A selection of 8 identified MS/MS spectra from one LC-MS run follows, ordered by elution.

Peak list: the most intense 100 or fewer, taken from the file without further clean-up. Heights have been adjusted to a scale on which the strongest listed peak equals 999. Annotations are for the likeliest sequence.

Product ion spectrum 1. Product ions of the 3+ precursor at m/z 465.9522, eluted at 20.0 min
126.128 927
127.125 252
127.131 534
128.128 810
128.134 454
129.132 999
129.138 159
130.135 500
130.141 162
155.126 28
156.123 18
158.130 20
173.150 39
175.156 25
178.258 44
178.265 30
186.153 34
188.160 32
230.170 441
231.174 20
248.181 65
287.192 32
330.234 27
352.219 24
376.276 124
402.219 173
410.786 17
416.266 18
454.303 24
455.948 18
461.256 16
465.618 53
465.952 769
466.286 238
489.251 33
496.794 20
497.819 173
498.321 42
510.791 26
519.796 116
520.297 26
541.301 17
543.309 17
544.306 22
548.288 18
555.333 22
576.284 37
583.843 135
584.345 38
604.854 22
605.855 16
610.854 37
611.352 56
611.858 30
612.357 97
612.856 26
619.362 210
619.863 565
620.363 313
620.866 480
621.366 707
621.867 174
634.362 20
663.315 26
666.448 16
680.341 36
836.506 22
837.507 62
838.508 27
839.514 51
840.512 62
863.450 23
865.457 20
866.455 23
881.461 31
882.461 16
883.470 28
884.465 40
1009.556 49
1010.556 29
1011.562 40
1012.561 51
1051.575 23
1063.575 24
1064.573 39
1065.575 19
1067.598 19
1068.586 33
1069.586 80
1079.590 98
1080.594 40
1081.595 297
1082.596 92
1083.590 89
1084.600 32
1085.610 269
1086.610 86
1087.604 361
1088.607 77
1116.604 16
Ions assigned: 126.128 [reporter ion] | 127.125 [reporter ion] | 127.131 [reporter ion] | 128.128 [reporter ion] | 128.134 [reporter ion] | 129.132 [reporter ion] | 129.138 [reporter ion] | 130.135 [reporter ion] | 130.141 [reporter ion] | 230.170 [tag ion] | 231.174 [tag ion M+1] | 287.192 [b1] | 376.276 [y1] | 402.219 [b2] | 410.786 [y3++] | 454.303 [y4++] | 461.256 [a3] | 465.952 [parent+++] | 466.286 [parent+++ M+1] | 489.251 [b3] | 497.819 [y5++] | 498.321 [y5++ M+1] | 510.791 [b6++] | 548.288 [a4] | 555.333 [y6++] | 576.284 [b4] | 663.315 [b5]
Possible identities: {"[TMT6plex]-GDSSSK[TMT6plex]K[TMT6plex]": "probable, 90%"}

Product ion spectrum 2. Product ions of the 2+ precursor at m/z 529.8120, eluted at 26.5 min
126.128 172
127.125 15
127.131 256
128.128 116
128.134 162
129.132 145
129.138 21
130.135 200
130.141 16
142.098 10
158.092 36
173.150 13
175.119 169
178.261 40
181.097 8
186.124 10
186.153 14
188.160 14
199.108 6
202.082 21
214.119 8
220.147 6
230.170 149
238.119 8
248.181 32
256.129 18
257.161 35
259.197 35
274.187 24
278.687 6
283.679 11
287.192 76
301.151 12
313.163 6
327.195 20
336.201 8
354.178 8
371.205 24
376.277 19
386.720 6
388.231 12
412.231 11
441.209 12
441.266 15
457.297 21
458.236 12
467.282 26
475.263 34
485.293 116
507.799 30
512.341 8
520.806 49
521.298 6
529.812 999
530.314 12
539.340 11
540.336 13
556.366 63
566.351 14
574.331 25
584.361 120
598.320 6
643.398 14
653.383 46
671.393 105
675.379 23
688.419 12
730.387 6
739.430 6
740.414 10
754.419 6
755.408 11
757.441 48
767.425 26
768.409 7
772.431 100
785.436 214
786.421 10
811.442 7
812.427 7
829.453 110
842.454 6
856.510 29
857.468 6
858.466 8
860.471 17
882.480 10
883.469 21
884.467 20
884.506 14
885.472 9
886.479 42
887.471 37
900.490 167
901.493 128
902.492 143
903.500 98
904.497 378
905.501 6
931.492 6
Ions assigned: 126.128 [reporter ion] | 127.125 [reporter ion] | 127.131 [reporter ion] | 128.128 [reporter ion] | 128.134 [reporter ion] | 129.132 [reporter ion] | 129.138 [reporter ion] | 130.135 [reporter ion] | 130.141 [reporter ion] | 158.092 [y1-NH3] | 175.119 [y1] | 181.097 [internal PT-H2O] | 186.124 [internal NV-CO] | 199.108 [internal PT] | 202.082 [internal SN] | 214.119 [internal NV] | 230.170 [tag ion] | 257.161 [y2-NH3] | 259.197 [a1] | 274.187 [y2] | 287.192 [b1] | 301.151 [internal VSN] | 371.205 [y3-NH3] | 386.720 [y7++] | 388.231 [y3] | 457.297 [a3] | 458.236 [y4-NH3] | 467.282 [b3-H2O] | 475.263 [y4] | 485.293 [b3] | 520.806 [parent-H2O++] | 521.298 [parent-NH3++] | 529.812 [parent++] | 530.314 [parent++ M+1] | 556.366 [a4] | 566.351 [b4-H2O] | 574.331 [y5] | 584.361 [b4] | 598.320 [internal PTVSNV] | 643.398 [a5] | 653.383 [b5-H2O] | 671.393 [b5] | 675.379 [y6] | 754.419 [y7-H2O] | 755.408 [y7-NH3] | 757.441 [a6] | 767.425 [b6-H2O] | 768.409 [b6-NH3] | 772.431 [y7] | 785.436 [b6] | 856.510 [a7] | 884.506 [b7]
Possible identities: {"[TMT6plex]-GPTVSNVR": "confident, 99%"}

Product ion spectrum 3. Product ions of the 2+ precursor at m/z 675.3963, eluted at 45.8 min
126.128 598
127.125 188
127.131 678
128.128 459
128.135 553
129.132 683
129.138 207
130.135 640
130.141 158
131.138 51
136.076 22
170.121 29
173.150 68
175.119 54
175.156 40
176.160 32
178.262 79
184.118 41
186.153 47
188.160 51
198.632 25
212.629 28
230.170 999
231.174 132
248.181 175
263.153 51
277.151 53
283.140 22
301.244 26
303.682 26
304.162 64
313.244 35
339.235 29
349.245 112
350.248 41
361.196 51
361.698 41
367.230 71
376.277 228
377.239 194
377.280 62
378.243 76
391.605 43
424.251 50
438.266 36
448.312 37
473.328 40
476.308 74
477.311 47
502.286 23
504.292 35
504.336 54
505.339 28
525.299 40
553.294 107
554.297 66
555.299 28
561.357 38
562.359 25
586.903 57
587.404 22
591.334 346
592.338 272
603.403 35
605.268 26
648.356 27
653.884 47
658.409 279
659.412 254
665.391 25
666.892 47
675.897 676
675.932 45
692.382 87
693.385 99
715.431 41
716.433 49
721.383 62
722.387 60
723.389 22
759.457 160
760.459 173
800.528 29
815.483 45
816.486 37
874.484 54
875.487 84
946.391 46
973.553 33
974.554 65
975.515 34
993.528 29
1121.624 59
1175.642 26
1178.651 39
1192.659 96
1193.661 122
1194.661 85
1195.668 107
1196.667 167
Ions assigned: 126.128 [reporter ion] | 127.125 [reporter ion] | 127.131 [reporter ion] | 128.128 [reporter ion] | 128.135 [reporter ion] | 129.132 [reporter ion] | 129.138 [reporter ion] | 130.135 [reporter ion] | 130.141 [reporter ion] | 131.138 [reporter ion] | 230.170 [tag ion] | 231.174 [tag ion M+1] | 283.140 [internal PGQ] | 349.245 [a1] | 350.248 [a1 M+1] | 376.277 [y1] | 377.239 [b1] | 377.280 [y1 M+1] | 378.243 [b1 M+1] | 448.312 [a2] | 476.308 [b2] | 477.311 [b2 M+1] | 504.336 [y2] | 505.339 [y2 M+1] | 561.357 [y3] | 562.359 [y3 M+1] | 591.334 [b3] | 592.338 [b3 M+1] | 658.409 [y4] | 692.382 [b4] | 759.457 [y5] | 874.484 [y6] | 973.553 [y7]
Possible identities: {"[TMT6plex]-FVDTPGQK[TMT6plex]": "confident, 99%"}

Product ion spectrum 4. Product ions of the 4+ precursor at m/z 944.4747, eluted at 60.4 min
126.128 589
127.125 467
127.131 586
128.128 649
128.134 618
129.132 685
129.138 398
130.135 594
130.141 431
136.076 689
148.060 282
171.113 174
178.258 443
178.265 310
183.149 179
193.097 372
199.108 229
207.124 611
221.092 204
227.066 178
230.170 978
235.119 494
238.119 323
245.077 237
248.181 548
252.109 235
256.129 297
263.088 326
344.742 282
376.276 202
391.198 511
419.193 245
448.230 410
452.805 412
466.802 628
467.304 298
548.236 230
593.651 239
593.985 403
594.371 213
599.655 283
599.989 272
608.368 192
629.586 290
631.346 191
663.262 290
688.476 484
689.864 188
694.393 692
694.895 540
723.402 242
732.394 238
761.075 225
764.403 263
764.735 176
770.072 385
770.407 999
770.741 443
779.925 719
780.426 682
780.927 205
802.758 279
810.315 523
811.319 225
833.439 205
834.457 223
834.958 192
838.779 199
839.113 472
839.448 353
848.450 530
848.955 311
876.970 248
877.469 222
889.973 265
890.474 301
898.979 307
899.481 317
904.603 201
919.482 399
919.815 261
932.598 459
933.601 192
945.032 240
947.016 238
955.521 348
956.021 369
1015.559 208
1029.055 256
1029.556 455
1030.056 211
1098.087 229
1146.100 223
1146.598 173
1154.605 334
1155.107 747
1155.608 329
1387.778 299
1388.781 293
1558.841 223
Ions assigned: 126.128 [reporter ion] | 127.125 [reporter ion] | 127.131 [reporter ion] | 128.128 [reporter ion] | 128.134 [reporter ion] | 129.132 [reporter ion] | 129.138 [reporter ion] | 130.135 [reporter ion] | 130.141 [reporter ion] | 136.076 [imm Y] | 148.060 [y1] | 230.170 [tag ion] | 238.119 [internal PTG-H2O] | 245.077 [y2-H2O] | 256.129 [internal PTG] | 263.088 [y2] | 344.742 [b2++] | 419.193 [internal PTGY] | 448.230 [internal NPHV] | 466.802 [b4++] | 467.304 [b4++ M+1] | 548.236 [internal PTGYE] | 599.655 [b12+++] | 599.989 [b12+++ M+1] | 608.368 [b6++] | 663.262 [internal PTGYED] | 688.476 [b2] | 694.393 [b8++] | 694.895 [b8++ M+1] | 770.072 [b16+++] | 770.407 [b16+++ M+1] | 770.741 [b16+++ M+2] | 779.925 [b10++] | 780.426 [b10++ M+1] | 780.927 [b10++ M+2] | 810.315 [y7] | 811.319 [y7 M+1] | 848.450 [b11++] | 848.955 [b11++ M+1] | 889.973 [b12-H2O++] | 890.474 [b12-H2O++ M+1] | 898.979 [b12++] | 899.481 [b12++ M+1] | 904.603 [a4] | 932.598 [b4] | 933.601 [b4 M+1] | 955.521 [b13++] | 956.021 [b13++ M+1] | 1029.055 [b14++] | 1029.556 [b14++ M+1] | 1030.056 [b14++ M+2] | 1146.100 [b16-NH3++] | 1146.598 [b16-NH3++ M+1] | 1154.605 [b16++] | 1155.107 [b16++ M+1] | 1155.608 [b16++ M+2] | 1387.778 [b8] | 1388.781 [b8 M+1] | 1558.841 [b10]
Possible identities: {"[TMT6plex]-TK[TMT6plex]PFPWGDGNHTLFHNPHVNPLPTGYEDE": "confident, 99%"}

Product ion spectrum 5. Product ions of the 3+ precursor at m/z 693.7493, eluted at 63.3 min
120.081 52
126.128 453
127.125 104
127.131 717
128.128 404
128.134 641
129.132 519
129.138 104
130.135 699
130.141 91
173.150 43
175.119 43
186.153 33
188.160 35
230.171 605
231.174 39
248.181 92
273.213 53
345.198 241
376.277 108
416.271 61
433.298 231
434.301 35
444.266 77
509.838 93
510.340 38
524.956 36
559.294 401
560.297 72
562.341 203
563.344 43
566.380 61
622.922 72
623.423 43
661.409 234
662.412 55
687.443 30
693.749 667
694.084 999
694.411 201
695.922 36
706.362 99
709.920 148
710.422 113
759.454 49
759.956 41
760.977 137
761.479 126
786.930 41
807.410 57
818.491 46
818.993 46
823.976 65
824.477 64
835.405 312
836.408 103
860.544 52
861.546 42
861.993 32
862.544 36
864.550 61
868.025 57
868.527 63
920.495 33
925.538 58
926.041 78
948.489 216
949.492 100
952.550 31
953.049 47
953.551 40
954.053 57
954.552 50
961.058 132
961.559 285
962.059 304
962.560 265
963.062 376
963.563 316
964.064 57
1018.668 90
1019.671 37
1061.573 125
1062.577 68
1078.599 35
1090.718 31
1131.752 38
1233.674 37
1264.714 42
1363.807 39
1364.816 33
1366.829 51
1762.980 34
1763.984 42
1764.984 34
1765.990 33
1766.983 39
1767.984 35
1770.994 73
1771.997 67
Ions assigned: 120.081 [imm F] | 126.128 [reporter ion] | 127.125 [reporter ion] | 127.131 [reporter ion] | 128.128 [reporter ion] | 128.134 [reporter ion] | 129.132 [reporter ion] | 129.138 [reporter ion] | 130.135 [reporter ion] | 130.141 [reporter ion] | 230.171 [tag ion] | 231.174 [tag ion M+1] | 345.198 [b1] | 376.277 [y1] | 416.271 [a2] | 433.298 [y2] | 434.301 [y2 M+1] | 444.266 [b2] | 509.838 [y5++] | 510.340 [y5++ M+1] | 559.294 [b3] | 560.297 [b3 M+1] | 562.341 [y3] | 563.344 [y3 M+1] | 566.380 [y6++] | 622.922 [y7++] | 623.423 [y7++ M+1] | 661.409 [y4] | 662.412 [y4 M+1] | 687.443 [y8++] | 693.749 [parent+++] | 694.084 [parent+++ M+1] | 706.362 [b4] | 709.920 [b8++] | 710.422 [b8++ M+1] | 759.454 [b9++] | 759.956 [b9++ M+1] | 760.977 [y9++] | 761.479 [y9++ M+1] | 807.410 [a5] | 818.491 [y10++] | 818.993 [y10++ M+1] | 823.976 [b10++] | 824.477 [b10++ M+1] | 835.405 [b5] | 836.408 [b5 M+1] | 868.025 [y11++] | 868.527 [y11++ M+1] | 920.495 [a6] | 948.489 [b6] | 949.492 [b6 M+1] | 1018.668 [y5] | 1019.671 [y5 M+1] | 1061.573 [b7] | 1062.577 [b7 M+1] | 1131.752 [y6]
Possible identities: {"[TMT6plex]-DVDFELIK[TMT6plex]VEGK[TMT6plex]": "confident, 99%"}

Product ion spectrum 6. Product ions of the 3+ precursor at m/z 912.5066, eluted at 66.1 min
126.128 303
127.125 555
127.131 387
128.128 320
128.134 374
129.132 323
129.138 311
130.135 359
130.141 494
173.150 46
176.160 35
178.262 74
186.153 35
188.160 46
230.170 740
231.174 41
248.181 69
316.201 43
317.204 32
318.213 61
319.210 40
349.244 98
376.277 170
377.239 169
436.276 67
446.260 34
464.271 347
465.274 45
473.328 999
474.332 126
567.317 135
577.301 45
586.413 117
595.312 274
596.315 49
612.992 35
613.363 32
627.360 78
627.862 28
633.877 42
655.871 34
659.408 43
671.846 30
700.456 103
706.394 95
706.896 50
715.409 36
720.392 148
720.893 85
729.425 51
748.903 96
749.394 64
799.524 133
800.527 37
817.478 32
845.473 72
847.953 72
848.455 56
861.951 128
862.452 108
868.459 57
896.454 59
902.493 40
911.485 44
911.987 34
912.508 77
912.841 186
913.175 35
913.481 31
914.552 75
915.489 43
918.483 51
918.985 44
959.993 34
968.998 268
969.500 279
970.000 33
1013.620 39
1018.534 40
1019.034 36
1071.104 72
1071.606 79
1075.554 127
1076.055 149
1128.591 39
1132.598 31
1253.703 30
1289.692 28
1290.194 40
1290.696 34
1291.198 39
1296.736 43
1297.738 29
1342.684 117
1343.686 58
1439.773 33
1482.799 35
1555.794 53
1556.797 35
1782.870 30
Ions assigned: 126.128 [reporter ion] | 127.125 [reporter ion] | 127.131 [reporter ion] | 128.128 [reporter ion] | 128.134 [reporter ion] | 129.132 [reporter ion] | 129.138 [reporter ion] | 130.135 [reporter ion] | 130.141 [reporter ion] | 230.170 [tag ion] | 231.174 [tag ion M+1] | 349.244 [a1] | 376.277 [y1] | 377.239 [b1] | 436.276 [a2] | 446.260 [b2-H2O] | 464.271 [b2] | 465.274 [b2 M+1] | 473.328 [y2] | 474.332 [y2 M+1] | 567.317 [a3] | 577.301 [b3-H2O] | 586.413 [y3] | 595.312 [b3] | 596.315 [b3 M+1] | 627.360 [b7++] | 627.862 [b7++ M+1] | 655.871 [b8++] | 659.408 [internal PGFK[TMT6plex]] | 700.456 [y4] | 720.392 [b9++] | 720.893 [b9++ M+1] | 748.903 [b10++] | 799.524 [y5] | 800.527 [y5 M+1] | 845.473 [internal PGFK[TMT6plex]GE] | 861.951 [b12++] | 862.452 [b12++ M+1] | 868.459 [a6] | 896.454 [b6] | 912.508 [parent+++] | 912.841 [parent+++ M+1] | 913.175 [parent+++ M+2] | 914.552 [y6] | 959.993 [b14-H2O++] | 968.998 [b14++] | 969.500 [b14++ M+1] | 970.000 [b14++ M+2] | 1013.620 [y7] | 1018.534 [b15++] | 1019.034 [b15++ M+1] | 1071.104 [y16++] | 1071.606 [y16++ M+1] | 1075.554 [b16++] | 1076.055 [b16++ M+1] | 1253.703 [b7] | 1296.736 [y10] | 1297.738 [y10 M+1] | 1439.773 [b9] | 1482.799 [y12]
Possible identities: {"[TMT6plex]-FSMPGFK[TMT6plex]GEGPEVDVNLPK[TMT6plex]": "confident, 99%"}

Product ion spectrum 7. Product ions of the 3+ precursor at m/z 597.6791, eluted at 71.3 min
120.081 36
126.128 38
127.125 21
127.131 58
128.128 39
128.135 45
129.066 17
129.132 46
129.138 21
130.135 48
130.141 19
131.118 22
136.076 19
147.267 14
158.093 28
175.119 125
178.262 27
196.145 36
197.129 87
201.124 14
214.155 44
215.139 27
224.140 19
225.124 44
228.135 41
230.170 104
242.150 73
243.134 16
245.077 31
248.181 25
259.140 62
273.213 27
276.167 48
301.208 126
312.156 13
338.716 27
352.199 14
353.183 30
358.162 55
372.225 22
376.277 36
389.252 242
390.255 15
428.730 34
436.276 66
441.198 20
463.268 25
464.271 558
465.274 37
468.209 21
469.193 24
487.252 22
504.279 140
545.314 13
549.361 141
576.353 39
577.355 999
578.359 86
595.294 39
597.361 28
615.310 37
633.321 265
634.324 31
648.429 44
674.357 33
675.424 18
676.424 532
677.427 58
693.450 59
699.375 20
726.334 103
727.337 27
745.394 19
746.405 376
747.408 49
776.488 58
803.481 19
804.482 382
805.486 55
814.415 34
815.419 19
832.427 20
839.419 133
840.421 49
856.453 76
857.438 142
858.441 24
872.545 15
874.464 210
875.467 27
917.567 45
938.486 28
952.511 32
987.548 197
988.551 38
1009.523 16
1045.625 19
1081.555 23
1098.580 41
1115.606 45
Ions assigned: 126.128 [reporter ion] | 127.125 [reporter ion] | 127.131 [reporter ion] | 128.128 [reporter ion] | 128.135 [reporter ion] | 129.132 [reporter ion] | 129.138 [reporter ion] | 130.135 [reporter ion] | 130.141 [reporter ion] | 136.076 [imm Y] | 158.093 [y1-NH3] | 175.119 [y1] | 197.129 [internal LT-H2O] | 214.155 [internal QL-CO] | 215.139 [internal LT] | 225.124 [internal IE-H2O] | 228.135 [internal VQ] | 230.170 [tag ion] | 242.150 [internal QL] | 243.134 [internal IE] | 245.077 [internal ED] | 259.140 [y2-NH3] | 273.213 [a1] | 276.167 [y2] | 301.208 [b1] | 358.162 [internal IED] | 372.225 [y3-NH3] | 389.252 [y3] | 390.255 [y3 M+1] | 428.730 [y7-H2O++] | 436.276 [a2] | 464.271 [b2] | 465.274 [b2 M+1] | 487.252 [y4-NH3] | 504.279 [y4] | 549.361 [a3] | 577.355 [b3] | 578.359 [b3 M+1] | 615.310 [y5-H2O] | 633.321 [y5] | 634.324 [y5 M+1] | 648.429 [a4] | 676.424 [b4] | 677.427 [b4 M+1] | 746.405 [y6] | 747.408 [y6 M+1] | 776.488 [a5] | 804.482 [b5] | 805.486 [b5 M+1] | 856.453 [y7-H2O] | 857.438 [y7-NH3] | 858.441 [y7-NH3 M+1] | 874.464 [y7] | 875.467 [y7 M+1] | 917.567 [b6] | 987.548 [y8] | 988.551 [y8 M+1] | 1045.625 [b7] | 1098.580 [y9-NH3] | 1115.606 [y9]
Possible identities: {"[TMT6plex]-AYIVQLQIEDLTR": "confident, 99%"}

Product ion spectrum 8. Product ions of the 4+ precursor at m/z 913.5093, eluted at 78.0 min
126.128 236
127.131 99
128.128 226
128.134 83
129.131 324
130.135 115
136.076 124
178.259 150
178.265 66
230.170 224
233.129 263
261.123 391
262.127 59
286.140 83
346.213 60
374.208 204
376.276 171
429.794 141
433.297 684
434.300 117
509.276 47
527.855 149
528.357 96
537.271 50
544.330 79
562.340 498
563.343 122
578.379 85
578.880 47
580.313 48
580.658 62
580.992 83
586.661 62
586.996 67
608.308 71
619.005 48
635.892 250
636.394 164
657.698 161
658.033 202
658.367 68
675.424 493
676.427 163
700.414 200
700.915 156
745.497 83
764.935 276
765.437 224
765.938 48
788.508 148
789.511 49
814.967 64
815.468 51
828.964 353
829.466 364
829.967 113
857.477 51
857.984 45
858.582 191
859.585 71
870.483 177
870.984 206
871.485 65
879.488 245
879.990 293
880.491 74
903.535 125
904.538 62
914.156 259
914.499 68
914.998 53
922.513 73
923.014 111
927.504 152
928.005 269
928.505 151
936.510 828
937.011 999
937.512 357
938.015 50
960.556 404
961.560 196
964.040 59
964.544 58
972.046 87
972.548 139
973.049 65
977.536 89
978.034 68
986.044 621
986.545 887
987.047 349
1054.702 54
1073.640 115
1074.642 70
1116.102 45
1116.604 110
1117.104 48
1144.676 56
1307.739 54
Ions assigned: 126.128 [reporter ion] | 127.131 [reporter ion] | 128.128 [reporter ion] | 128.134 [reporter ion] | 129.131 [reporter ion] | 130.135 [reporter ion] | 136.076 [imm Y] | 230.170 [tag ion] | 233.129 [internal PY-CO] | 261.123 [internal PY] | 262.127 [internal PY M+1] | 286.140 [internal IGD] | 374.208 [internal PYI] | 376.276 [y1] | 429.794 [b4++] | 433.297 [y2] | 434.300 [y2 M+1] | 527.855 [b6++] | 528.357 [b6++ M+1] | 537.271 [internal PYIY] | 544.330 [y3-H2O] | 562.340 [y3] | 563.343 [y3 M+1] | 578.379 [b7++] | 578.880 [b7++ M+1] | 608.308 [internal PYIYA] | 635.892 [b8++] | 636.394 [b8++ M+1] | 675.424 [y4] | 676.427 [y4 M+1] | 700.414 [b9++] | 700.915 [b9++ M+1] | 745.497 [b3] | 764.935 [b10++] | 765.437 [b10++ M+1] | 765.938 [b10++ M+2] | 788.508 [y5] | 789.511 [y5 M+1] | 828.964 [b11++] | 829.466 [b11++ M+1] | 829.967 [b11++ M+2] | 858.582 [b4] | 859.585 [b4 M+1] | 870.483 [b12-H2O++] | 870.984 [b12-H2O++ M+1] | 871.485 [b12-H2O++ M+2] | 879.488 [b12++] | 879.990 [b12++ M+1] | 880.491 [b12++ M+2] | 903.535 [y6] | 904.538 [y6 M+1] | 927.504 [b13-H2O++] | 928.005 [b13-NH3++] | 928.505 [b13-NH3++ M+1] | 936.510 [b13++] | 937.011 [b13++ M+1] | 937.512 [b13++ M+2] | 938.015 [b13++ M+3] | 960.556 [y7] | 961.560 [y7 M+1] | 977.536 [b14-NH3++] | 978.034 [b14-NH3++ M+1] | 986.044 [b14++] | 986.545 [b14++ M+1] | 987.047 [b14++ M+2] | 1054.702 [b6] | 1073.640 [y8] | 1074.642 [y8 M+1] | 1116.102 [b16++] | 1116.604 [b16++ M+1] | 1117.104 [b16++ M+2] | 1144.676 [y9] | 1307.739 [y10]
Possible identities: {"[TMT6plex]-TGK[TMT6plex]IPVTDEEQTNVPYIYAIGDILEGK[TMT6plex]": "confident, 99%"}

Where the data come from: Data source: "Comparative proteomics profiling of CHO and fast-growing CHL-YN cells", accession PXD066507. Biological source: Cricetulus griseus. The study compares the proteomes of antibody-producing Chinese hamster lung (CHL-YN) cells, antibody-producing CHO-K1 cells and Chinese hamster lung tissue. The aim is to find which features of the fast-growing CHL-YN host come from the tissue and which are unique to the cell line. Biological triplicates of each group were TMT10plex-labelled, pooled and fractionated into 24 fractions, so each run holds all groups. Sample details: tmt channels: CHO-K1-IgG cells, CHL-YN-IgG cells, lung tissue (triplicates); fraction: 12. Proteins were proteolysed with trypsin. Measured on Orbitrap Fusion Lumos (HCD).